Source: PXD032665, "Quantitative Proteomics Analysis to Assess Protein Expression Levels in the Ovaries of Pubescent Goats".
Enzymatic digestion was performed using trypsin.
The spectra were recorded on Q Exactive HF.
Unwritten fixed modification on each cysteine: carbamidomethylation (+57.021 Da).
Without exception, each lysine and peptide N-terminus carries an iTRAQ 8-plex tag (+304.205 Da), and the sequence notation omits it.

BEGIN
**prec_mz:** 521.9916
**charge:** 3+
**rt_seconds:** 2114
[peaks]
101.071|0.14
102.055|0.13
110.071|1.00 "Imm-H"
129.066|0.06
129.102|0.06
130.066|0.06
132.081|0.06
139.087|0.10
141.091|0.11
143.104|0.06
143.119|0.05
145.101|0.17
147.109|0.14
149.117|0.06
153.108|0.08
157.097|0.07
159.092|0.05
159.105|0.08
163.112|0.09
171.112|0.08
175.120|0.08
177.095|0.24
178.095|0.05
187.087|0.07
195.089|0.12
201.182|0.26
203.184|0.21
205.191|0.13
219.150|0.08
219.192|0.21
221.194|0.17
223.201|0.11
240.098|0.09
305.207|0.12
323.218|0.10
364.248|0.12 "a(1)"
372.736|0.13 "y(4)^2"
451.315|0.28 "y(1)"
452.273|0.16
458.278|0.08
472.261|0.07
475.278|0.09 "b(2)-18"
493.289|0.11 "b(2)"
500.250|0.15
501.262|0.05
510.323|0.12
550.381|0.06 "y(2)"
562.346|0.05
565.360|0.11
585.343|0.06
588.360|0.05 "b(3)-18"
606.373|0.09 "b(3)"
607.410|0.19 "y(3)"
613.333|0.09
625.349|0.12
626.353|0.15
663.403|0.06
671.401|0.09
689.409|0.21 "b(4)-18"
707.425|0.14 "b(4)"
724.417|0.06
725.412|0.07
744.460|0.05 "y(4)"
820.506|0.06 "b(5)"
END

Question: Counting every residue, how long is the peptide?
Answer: A total of 9 residues.

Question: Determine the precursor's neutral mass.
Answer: First m/z − 1.00728, then × 3: 1562.953 Da.

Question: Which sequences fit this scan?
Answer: STLTIHGVK - 99%

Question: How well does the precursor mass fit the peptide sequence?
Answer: A theoretical m/z of 521.9941 puts the error at -4.8 ppm.

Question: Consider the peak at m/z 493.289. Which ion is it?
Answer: m/z 493.289 is b(2): the first 2 residues (ST), charge 1+.

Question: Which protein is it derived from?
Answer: Basement membrane-specific heparan sulfate proteoglycan core protein (A0A8C2SDJ3), residues 462 to 470 (other genes whose proteins hold it: 1).